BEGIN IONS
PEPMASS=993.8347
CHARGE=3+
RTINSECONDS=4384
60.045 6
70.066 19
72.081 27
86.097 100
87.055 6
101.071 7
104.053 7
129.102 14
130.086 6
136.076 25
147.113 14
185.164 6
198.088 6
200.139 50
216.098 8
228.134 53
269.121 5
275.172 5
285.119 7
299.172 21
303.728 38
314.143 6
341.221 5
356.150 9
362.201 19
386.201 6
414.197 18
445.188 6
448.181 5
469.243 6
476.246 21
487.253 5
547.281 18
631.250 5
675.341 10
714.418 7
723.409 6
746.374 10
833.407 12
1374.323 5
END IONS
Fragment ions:
147.113: y1 +K
275.172: y2 +Q
362.201: y3 +S
476.246: y4 +N
547.281: y5 +A
675.341: y6 +Q
746.374: y7 +A
833.407: y8 +S
228.134: b2 +NL
299.172: b3 +A
414.197: b4 +D
129.102: y1-H2O
130.086: y1-NH3
87.055: a1
200.139: a2
386.201: a4
198.088: internal SQ-H2O
216.098: internal SQ
314.143: internal QNA
445.188: internal MQNA
60.045: Imm-S
72.081: Imm-V
86.097: Imm-L/I
101.071: Imm-Q
104.053: Imm-M
136.076: Imm-Y
ID: NLADMQNALYSGASAINLVSLSAQANSQK
How sure: 0.90
PTMs: none
Elemental formula: C125H207N37O45S
Calculated monoisotopic mass: 2978.4767 Da
Precursor error: +1.9 ppm
Explained intensity: 79%
Cleavages seen: 11 of 28
Organism: Fructobacillus tropaeoli
Observed mass: 2978.482 Da

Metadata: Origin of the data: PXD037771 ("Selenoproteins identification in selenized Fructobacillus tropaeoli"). Sample source (organism): Fructobacillus tropaeoli. Sample conditions: strain: CRL 2034; material: cell-free extract; medium: MRSf; time: 24 h growth; extract: size-exclusion chromatography selenium peak fraction, trypsin digest. The digestion used trypsin. The peptide ions were fragmented by HCD; the mass spectrometer was Q Exactive HF.